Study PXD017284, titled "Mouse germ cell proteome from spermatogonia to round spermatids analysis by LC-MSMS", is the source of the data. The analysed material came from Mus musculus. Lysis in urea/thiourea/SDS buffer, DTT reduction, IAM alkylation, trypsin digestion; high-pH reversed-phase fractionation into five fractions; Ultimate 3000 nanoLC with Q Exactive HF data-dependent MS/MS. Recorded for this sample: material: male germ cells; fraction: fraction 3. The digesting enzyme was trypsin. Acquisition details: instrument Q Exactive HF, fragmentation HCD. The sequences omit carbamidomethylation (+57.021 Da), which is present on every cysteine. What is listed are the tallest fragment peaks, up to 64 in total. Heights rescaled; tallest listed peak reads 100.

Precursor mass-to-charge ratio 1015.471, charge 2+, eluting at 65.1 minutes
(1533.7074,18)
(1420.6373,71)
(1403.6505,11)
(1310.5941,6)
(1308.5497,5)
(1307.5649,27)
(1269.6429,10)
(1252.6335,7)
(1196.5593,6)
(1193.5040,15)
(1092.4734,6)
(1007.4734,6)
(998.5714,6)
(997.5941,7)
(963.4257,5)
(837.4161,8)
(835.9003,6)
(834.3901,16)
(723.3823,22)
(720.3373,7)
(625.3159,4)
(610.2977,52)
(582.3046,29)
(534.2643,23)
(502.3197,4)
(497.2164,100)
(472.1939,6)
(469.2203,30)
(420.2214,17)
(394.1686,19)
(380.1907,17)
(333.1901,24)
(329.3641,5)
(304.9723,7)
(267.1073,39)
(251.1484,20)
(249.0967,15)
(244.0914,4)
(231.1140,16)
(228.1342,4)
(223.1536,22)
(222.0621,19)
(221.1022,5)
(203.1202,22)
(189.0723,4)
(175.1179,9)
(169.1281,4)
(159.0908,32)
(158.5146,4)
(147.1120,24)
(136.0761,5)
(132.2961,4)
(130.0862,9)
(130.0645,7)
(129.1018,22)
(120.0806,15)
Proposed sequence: MVEHILNTEENWNSWK (prob. 99%)
Modifications: none; Monoisotopic mass: 2028.9364 Da; Explained intensity: 81%; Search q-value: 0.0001; Measured neutral mass: 2028.927 Da; Residues whose order the peaks leave open: M1-V2
Peaks accounted for: 147.1120: y1; 333.1901: y2; 420.2214: y3; 534.2643: y4; 720.3373: y5; 834.3901: y6; 963.4257: y7; 1092.4734: y8; 1193.5040: y9; 1307.5649: y10; 1420.6373: y11; 1533.7074: y12; 835.9003: y13++; 231.1140: b2; 497.2164: b4; 610.2977: b5; 723.3823: b6; 837.4161: b7; 1196.5593: b10; 1310.5941: b11; 129.1018: y1-H2O; 130.0862: y1-NH3; 203.1202: a2; 469.2203: a4; 582.3046: a5; 223.1536: HI-CO internal; 228.1342: LN internal; 244.0914: EN internal; 249.0967: EH-H2O internal; 251.1484: HI internal; 267.1073: EH internal; 380.1907: EHI internal; 159.0908: imm. W